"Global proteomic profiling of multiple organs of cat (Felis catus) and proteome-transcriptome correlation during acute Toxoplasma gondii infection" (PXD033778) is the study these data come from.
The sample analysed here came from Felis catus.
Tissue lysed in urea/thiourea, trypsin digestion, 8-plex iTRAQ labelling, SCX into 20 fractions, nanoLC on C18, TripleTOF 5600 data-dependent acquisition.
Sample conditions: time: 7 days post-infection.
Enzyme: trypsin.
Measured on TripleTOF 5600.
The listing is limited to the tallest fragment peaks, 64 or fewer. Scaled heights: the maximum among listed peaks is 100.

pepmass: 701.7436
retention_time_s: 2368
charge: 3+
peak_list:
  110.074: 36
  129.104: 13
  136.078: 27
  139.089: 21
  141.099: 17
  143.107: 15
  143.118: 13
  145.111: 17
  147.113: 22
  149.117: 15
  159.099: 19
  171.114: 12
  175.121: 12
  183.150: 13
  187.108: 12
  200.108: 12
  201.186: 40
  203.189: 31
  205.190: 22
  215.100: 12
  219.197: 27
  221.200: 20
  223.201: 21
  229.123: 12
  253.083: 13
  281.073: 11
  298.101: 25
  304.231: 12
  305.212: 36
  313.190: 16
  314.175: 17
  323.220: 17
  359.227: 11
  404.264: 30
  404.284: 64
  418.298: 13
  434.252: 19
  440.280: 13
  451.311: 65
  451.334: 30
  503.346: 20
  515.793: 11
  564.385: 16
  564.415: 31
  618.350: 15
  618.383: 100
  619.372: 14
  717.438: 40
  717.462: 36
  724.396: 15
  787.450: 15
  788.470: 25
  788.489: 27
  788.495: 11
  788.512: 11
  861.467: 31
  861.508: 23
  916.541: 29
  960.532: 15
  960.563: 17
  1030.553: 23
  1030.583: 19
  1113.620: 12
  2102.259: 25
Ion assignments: imm H = 110.074; whole tag = 305.212; b_1+ = 404.284; y_1+ = 451.311; b_2+ = 503.346; b_3+ = 618.383; b_4+ = 717.438; b_5+ = 788.489; y_4+ = 861.508; b_6+ = 916.541; y_5+ = 960.563; b_7+ = 1030.583
Proposed sequence: (itraq8)-VVDVAQNLVC(cam)HLK(itraq8) - 0.99
Chemical formula: C79[13C]14H159N25[15N]2O25S; Calculated monoisotopic mass: 2102.2132 Da; Precursor error: -2.0 ppm; Bonds covered: 10 of 12; Taxon: Felis catus; Observed mass: 2102.209 Da